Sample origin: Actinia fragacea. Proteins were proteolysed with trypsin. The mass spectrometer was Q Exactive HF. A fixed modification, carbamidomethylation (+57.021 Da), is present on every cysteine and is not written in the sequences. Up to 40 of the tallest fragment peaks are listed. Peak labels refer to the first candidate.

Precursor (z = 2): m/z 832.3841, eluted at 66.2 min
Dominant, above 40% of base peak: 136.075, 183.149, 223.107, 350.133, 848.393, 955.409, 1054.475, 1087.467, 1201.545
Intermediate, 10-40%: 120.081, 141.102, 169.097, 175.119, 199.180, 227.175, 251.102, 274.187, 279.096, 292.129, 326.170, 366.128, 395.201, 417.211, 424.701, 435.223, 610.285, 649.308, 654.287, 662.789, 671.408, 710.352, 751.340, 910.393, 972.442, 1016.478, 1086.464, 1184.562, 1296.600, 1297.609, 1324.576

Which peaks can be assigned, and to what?
955.409 y9; 1201.545 y11; 350.133 b3; 1054.475 y10; 136.075 imm(Y); 1297.609 y12-NH3; 279.096 b2; 251.102 a2; 395.201 y3; 610.285 b5; 120.081 imm(F); 649.308 y12-NH3++; 175.119 y1

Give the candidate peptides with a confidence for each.
N[Deamidated]YALFVGSEATDYGR
How sure: very high, 98%
Next best: n/a

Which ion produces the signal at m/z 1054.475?
Peak m/z 1054.475 -> y10: the last 10 residues (VGSEATDYGR), charge 1+.

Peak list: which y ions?
y1, y3, y9, y10 and y11.

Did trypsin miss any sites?
Count: 0.